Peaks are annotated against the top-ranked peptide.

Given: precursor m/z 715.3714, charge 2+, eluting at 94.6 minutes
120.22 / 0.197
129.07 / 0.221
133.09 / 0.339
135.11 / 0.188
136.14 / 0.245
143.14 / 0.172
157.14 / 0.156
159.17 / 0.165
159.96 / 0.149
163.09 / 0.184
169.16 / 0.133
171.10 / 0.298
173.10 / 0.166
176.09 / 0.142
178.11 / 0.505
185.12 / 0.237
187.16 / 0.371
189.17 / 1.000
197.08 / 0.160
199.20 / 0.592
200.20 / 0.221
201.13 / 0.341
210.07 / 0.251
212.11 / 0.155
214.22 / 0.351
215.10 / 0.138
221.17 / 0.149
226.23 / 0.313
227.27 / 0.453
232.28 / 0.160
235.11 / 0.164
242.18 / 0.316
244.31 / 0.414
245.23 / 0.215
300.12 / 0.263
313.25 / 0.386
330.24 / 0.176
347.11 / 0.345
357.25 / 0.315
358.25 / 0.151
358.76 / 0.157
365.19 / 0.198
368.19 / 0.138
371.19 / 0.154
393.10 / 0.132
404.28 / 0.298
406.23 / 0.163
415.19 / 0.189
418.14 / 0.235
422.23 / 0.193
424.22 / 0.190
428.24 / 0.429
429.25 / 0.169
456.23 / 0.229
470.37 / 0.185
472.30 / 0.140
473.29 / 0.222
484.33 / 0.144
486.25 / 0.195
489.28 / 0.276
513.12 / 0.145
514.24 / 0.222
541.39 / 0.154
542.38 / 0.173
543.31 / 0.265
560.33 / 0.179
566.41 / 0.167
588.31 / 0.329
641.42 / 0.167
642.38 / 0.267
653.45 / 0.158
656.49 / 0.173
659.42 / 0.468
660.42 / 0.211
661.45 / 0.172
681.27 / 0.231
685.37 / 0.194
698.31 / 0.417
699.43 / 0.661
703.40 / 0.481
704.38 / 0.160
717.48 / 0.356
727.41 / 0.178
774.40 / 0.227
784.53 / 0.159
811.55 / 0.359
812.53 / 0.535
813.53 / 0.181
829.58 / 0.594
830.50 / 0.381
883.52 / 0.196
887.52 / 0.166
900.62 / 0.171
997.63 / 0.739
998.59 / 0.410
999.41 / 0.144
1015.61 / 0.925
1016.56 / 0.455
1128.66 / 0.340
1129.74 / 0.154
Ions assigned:
* 189.17 = y2 +IG
* 900.62 = y9
* 242.18 = b2 +QL
* 313.25 = b3 +A
* 473.29 = b4 +C(+57.02)
* 659.42 = b6 +GE
* 829.58 = b8 +GL
* 1015.61 = b10 +AD
* 1128.66 = b11 +L
* 456.23 = b4-NH3
* 641.42 = b6-H2O
* 642.38 = b6-NH3
* 883.52 = b9-NH3
* 214.22 = a2
* 660.42 = b6 13C
* 830.50 = b8 13C
* 1016.56 = b10 13C
* 1129.74 = b11 13C
Proposed peptides: {"QLAC(+57.02)GEGLADLIIG": 0.99}
Elemental formula: C61H104N16O21S; Monoisotopic mass: 1428.7283 Da; Cleavages seen: 9 of 13; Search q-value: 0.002; Cleavage: one end was not made by the enzyme

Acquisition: Enzyme used for proteolysis: trypsin. Method used for fragmentation: HCD. Fragment m/z values are accurate only to about 0.5.